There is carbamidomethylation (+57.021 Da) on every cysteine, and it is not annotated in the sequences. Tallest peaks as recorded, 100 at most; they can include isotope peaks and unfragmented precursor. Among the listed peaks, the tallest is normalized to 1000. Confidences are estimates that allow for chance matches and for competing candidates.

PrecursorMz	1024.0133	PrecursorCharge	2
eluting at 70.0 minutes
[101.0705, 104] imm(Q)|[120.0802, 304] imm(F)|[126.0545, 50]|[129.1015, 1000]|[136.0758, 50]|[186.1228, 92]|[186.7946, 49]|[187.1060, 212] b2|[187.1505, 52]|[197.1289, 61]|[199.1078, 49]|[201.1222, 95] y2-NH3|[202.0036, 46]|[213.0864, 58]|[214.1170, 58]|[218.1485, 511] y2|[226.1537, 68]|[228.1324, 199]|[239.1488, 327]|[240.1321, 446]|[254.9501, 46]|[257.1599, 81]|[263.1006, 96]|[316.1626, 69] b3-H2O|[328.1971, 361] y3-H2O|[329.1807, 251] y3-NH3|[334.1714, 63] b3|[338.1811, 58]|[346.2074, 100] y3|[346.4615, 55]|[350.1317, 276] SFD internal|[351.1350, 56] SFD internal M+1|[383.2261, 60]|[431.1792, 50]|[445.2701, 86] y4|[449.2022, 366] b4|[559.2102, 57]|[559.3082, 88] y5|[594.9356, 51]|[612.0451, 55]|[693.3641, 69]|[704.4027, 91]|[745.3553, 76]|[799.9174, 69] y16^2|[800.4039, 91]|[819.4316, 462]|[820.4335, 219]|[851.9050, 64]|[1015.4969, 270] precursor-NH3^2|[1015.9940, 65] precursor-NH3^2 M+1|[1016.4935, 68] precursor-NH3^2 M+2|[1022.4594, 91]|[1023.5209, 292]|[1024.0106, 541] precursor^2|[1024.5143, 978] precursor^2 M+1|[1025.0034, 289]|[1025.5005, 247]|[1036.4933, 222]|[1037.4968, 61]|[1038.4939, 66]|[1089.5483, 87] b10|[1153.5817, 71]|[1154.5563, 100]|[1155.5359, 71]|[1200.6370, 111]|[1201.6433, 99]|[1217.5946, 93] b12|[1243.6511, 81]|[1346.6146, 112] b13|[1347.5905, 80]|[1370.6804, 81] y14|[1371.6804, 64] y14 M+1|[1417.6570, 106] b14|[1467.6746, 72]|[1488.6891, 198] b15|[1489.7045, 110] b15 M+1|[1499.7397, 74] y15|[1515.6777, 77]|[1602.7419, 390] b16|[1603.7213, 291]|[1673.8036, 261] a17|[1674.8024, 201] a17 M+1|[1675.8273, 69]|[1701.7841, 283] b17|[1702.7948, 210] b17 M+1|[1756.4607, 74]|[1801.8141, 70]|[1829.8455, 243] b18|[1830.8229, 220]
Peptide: VSFDVEQGARGAQ[+0.9840]AANVQKA 90%; alternatively VSFDVEQ[+0.9840]GARGAQAANVQKA 10%
The fragments leave the site open.
PTMs: deamidation on Q13 | Monoisotopic mass: 2046.0130 Da | Error: -0.5 ppm | Intensity explained: 51% | Cleavages seen: 13 of 19 | Neutral mass: 2046.012 Da

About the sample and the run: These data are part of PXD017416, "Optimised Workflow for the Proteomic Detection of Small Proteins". Sample from Bacillus subtilis subsp. subtilis str. 168. Sample details: strain: 168 trp+; material: cells (intracellular proteins); extract: Lys-C digest; method: Q Exactive, HCD. Fragmentation: HCD.